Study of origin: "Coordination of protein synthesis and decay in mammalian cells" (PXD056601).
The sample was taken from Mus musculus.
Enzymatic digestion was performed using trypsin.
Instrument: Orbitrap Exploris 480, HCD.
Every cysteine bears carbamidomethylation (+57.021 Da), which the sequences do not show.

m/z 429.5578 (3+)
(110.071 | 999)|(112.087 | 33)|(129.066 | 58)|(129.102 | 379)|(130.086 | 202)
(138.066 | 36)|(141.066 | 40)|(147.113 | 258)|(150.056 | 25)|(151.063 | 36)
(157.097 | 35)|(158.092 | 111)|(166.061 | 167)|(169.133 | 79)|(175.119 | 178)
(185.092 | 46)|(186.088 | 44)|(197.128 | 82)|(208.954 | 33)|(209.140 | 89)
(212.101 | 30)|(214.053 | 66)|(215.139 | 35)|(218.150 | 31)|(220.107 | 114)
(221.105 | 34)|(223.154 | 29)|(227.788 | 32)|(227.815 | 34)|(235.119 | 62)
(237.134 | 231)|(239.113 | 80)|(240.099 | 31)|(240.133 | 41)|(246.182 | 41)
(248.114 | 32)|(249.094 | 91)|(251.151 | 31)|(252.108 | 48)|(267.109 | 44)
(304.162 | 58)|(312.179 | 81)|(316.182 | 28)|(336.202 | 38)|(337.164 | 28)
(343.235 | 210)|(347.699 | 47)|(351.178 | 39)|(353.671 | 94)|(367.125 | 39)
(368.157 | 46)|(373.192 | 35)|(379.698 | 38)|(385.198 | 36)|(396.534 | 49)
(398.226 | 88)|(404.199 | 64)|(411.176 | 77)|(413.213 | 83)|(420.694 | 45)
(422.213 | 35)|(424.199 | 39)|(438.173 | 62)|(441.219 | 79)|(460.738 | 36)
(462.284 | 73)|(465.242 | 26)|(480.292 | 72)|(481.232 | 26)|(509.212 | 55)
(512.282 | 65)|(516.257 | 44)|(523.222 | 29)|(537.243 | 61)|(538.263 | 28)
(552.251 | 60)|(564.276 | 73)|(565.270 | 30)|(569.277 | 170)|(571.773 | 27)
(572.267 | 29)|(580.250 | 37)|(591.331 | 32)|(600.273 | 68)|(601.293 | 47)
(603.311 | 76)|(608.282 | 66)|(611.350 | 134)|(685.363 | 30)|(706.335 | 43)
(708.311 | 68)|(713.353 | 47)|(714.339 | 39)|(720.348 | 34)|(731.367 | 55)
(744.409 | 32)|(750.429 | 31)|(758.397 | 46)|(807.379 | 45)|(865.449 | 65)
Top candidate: VHNADAAQHPVK (near certain, 99%)
PTMs: none | Elemental formula: C55H87N19O17 | Monoisotopic mass: 1285.6527 Da | Error: -0.9 ppm | Matched intensity: 42% | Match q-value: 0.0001 | From protein: E3 ubiquitin-protein ligase RAD18 (Rad18, Q9QXK2) | Taxon: Mus musculus | Observed mass: 1285.652 Da | Stretches of unproven order: A7-Q8
Identified fragments: 147.113 (y1), 246.182 (y2), 343.235 (y3), 480.292 (y4), 750.429 (y7), 865.449 (y8), 396.534 (y11+++), 237.134 (b2), 351.178 (b3), 422.213 (b4), 537.243 (b5), 608.282 (b6), 807.379 (b8), 404.199 (b8++), 129.102 (y1-H2O), 130.086 (y1-NH3), 462.284 (y4-H2O), 591.331 (y5-NH3), 209.140 (a2), 337.164 (int. AQH), 438.173 (int. HNAD), 110.071 (H immonium)